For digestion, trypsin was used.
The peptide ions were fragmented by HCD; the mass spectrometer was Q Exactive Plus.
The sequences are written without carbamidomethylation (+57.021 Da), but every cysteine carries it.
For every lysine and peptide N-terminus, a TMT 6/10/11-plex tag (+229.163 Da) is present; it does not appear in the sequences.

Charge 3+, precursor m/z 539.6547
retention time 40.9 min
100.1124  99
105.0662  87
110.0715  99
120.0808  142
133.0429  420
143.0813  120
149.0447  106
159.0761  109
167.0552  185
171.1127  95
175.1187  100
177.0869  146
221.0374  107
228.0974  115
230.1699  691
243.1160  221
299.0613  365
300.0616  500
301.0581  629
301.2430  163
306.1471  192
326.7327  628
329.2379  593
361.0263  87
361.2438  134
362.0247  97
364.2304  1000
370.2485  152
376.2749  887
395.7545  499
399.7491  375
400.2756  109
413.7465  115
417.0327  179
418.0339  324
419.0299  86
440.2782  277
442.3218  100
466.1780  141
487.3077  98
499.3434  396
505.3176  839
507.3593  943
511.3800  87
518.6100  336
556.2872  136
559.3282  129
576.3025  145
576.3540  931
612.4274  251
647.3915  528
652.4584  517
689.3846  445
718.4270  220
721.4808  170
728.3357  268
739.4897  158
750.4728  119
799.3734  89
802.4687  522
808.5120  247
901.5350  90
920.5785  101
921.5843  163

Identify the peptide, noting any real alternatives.
VPLISCAAAEK (almost certain, 98%)

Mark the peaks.
133.0429 imm. C(cam) | 230.1699 cleaved tag | 301.2430 a1 | 329.2379 b1 | 376.2749 y1 | 487.3077 y2-H2O | 505.3176 y2 | 511.3800 a3 | 559.3282 y3-NH3 | 576.3540 y3 | 647.3915 y4 | 652.4584 b4 | 718.4270 y5 | 721.4808 b5-H2O | 739.4897 b5